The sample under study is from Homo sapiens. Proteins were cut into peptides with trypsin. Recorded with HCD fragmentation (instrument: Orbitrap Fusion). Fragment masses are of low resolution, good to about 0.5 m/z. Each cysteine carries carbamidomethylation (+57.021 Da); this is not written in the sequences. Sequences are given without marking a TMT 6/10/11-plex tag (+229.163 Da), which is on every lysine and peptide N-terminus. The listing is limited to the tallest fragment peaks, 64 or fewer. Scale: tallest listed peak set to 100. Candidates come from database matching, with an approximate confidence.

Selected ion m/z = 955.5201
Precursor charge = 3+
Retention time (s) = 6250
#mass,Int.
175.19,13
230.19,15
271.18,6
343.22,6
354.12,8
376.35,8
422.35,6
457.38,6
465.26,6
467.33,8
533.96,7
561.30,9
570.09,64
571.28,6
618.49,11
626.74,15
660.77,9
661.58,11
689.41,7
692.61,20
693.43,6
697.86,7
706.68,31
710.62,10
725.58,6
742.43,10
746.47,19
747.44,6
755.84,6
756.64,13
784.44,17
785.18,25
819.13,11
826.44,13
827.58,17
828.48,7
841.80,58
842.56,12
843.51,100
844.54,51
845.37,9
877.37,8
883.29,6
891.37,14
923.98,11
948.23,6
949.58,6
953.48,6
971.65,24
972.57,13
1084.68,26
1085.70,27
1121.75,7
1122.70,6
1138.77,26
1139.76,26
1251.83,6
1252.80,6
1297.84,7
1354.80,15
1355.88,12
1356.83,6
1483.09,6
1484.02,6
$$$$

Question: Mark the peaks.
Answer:
175.19  y1
561.30  y5
618.49  y6
689.41  y7
746.47  y8
843.51  y9
422.35  y9²⁺
971.65  y10
1084.68  y11
1297.84  y13
1354.80  y14
343.22  b1
725.58  b4
1138.77  b8
570.09  b8²⁺
1251.83  b9
626.74  b9²⁺
706.68  b10²⁺
784.44  b12²⁺
891.37  b14²⁺
826.44  y9-NH3
953.48  y10-H2O
1252.80  y24-H2O²⁺
1121.75  b8-NH3
841.80  b13²⁺ or y24³⁺
747.44  y8 isotope
844.54  y9 isotope
972.57  y10 isotope
1122.70  b8-NH3 isotope
1355.88  y14 isotope

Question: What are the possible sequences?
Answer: {"LRPEQLGDICVGNVLQPGAGAIMAR": 0.99}

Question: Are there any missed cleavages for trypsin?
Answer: Missed sites: 0.

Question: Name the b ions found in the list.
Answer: b1, b4, b8, b9, b10, b12 and b14.

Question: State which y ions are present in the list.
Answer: y1, y5, y6, y7, y8, y9, y10, y11, y13 and y14.